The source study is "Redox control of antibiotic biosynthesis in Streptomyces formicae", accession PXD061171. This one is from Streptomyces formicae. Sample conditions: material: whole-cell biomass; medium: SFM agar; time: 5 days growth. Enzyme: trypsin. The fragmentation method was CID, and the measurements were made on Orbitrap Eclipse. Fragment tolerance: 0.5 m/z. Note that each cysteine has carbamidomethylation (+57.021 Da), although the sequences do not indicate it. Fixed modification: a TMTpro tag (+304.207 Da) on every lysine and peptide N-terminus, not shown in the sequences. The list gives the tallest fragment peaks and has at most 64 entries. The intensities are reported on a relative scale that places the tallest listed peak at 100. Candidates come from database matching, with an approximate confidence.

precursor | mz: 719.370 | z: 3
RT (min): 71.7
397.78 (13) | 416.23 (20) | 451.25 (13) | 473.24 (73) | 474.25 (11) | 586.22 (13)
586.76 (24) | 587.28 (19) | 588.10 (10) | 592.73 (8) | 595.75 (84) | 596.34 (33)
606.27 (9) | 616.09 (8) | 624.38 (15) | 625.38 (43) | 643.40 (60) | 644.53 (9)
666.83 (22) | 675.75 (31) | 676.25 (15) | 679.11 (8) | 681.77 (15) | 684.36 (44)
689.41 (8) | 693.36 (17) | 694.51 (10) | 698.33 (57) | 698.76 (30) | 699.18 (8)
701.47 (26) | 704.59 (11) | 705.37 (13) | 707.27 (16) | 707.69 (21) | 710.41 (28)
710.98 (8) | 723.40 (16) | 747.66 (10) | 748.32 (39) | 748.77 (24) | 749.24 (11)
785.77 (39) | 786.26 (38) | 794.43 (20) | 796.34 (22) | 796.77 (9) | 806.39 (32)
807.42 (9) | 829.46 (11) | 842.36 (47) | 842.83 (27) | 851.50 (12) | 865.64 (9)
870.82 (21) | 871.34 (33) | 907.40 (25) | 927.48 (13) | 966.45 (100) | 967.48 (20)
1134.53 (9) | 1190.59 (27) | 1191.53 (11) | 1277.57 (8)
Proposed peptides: {"TMSVAGDPDATYGLGLQR": "99%"}
Formula: C86[13C]7H151N23[15N]2O31S
Theoretical neutral mass: 2155.0904 Da
Explained intensity: 60%
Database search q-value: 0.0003
Protein match: D-alanyl-D-alanine carboxypeptidase (KY5_7901, A0A291QMI9)
Position in protein: 313-330
Organism: Streptomyces formicae
Peak annotations: y3 at 416.23, y4 at 473.24, y4 isotope at 474.25, y5 at 586.22, y11^2+ at 595.75, a3 at 596.34, b3-H2O at 606.27, b3 at 624.38, b10^2+ or y6-H2O at 625.38, y6 at 643.40, y6 isotope at 644.53, b11-H2O^2+ at 666.83, b11^2+ at 675.75, y13^2+ at 681.77, b4-H2O at 705.37, b4 at 723.40, b12-H2O^2+ at 748.32, b13^2+ at 785.77, b5 at 794.43, y7 at 806.39, y7 isotope at 807.42, b14^2+ at 842.36, b6 at 851.50, b15^2+ at 871.34, y8 at 907.40, b16^2+ at 927.48, b7 at 966.45, b7 isotope at 967.48, y11 at 1190.59, y11 isotope at 1191.53